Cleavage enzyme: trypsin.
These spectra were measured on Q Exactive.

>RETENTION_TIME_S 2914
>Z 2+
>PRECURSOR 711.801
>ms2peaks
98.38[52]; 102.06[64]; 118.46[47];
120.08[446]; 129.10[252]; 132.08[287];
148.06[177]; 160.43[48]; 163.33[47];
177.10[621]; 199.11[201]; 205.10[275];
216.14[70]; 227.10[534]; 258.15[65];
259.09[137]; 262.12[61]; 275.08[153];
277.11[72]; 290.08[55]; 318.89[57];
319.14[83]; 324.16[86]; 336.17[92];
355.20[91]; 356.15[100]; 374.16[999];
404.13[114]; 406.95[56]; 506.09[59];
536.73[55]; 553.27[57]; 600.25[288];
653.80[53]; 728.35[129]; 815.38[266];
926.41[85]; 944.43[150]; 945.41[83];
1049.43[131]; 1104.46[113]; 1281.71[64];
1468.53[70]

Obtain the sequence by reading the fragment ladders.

The neutral mass is 1421.587 Da for the 2+ precursor at m/z 711.801.

y series, read from the C-terminus, starting from water plus a proton (19.018):
y1 148.06: +129.04 = E
y2 277.11: +129.05 = E
y3 374.16: +97.05 = P
y5 600.25: +226.09 = possibly E + P (order not shown)
y6 728.35: +128.10 = K
y7 815.38: +87.03 = S
y8 944.43: +129.05 = E
y9 1104.46: +160.03 = C(+57.02)
From the final y ion to the whole peptide (MH+): 318.13 = residues not identified by this step

b-ion series, N-terminus onward, starting at 1.007 (a proton):
b2 205.10: +204.09 = possibly F + G (order not shown)
b3 319.14: +114.04 = N
b? 1049.43: +730.29 = residues not identified by this step
Between the last b ion and the whole peptide (MH+ - H2O): 355.15 = residues not identified by this step

Together the steps give (204.09 Da)NC(cam)ESK(226.09 Da)PEE, with each open stretch written as its mass.

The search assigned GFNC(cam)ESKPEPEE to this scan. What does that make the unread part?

GF accounts for the 204.09 gap (calc. 204.090).
PE accounts for the 226.09 gap (calc. 226.095).
Total: 1421.577 Da calculated, 1421.587 Da from the precursor.

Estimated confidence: very high, 99%
Explained peaks: 374.16 is y3, 177.10 is a2, 227.10 is internal PE, 120.08 is Imm-F, 600.25 is y5, 205.10 is b2, 815.38 is y7, 199.11 is internal PE-CO, 148.06 is y1, 275.08 is internal NC(cam), 944.43 is y8, 259.09 is y2-H2O, 1049.43 is b9, 728.35 is y6, 404.13 is internal NC(cam)E, 1104.46 is y9, 356.15 is y3-H2O, 355.20 is internal KPE, 324.16 is internal PEP, 926.41 is y8-H2O, 319.14 is b3, 277.11 is y2, 216.14 is internal SK, 102.06 is Imm-E, 262.12 is internal FN, 290.08 is internal C(cam)E